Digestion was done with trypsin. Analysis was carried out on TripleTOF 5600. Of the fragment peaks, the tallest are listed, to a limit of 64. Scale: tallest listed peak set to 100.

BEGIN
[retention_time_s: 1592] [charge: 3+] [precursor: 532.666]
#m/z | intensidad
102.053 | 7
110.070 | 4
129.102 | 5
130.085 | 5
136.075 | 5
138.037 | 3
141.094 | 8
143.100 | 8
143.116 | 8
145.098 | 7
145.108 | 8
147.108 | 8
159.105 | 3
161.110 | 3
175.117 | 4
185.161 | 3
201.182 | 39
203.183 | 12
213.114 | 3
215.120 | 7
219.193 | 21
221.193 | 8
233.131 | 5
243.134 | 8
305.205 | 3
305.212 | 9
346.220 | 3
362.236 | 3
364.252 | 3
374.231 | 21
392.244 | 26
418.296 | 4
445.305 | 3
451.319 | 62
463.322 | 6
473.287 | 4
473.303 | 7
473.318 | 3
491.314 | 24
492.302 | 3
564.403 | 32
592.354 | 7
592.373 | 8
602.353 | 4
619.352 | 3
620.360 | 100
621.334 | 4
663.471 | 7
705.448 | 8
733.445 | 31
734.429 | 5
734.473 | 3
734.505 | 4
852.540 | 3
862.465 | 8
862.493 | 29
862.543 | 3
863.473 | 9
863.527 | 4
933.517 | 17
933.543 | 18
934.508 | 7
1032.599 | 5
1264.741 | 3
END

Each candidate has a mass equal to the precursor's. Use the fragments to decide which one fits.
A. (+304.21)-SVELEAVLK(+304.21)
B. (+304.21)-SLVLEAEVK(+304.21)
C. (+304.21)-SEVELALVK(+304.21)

Choose A, (+304.21)-SVELEAVLK(+304.21).

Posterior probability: 0.99
What each peak is:
m/z 451.319: y1
m/z 564.403: y2
m/z 663.471: y3
m/z 734.505: y4
m/z 392.244: b1
m/z 491.314: b2
m/z 620.360: b3
m/z 733.445: b4
m/z 862.493: b5
m/z 933.517: b6
m/z 1032.599: b7
m/z 473.303: b2-H2O
m/z 602.353: b3-H2O
m/z 364.252: a1
m/z 463.322: a2
m/z 592.354: a3
m/z 705.448: a4
m/z 243.134: EL internal
m/z 305.212: intact tag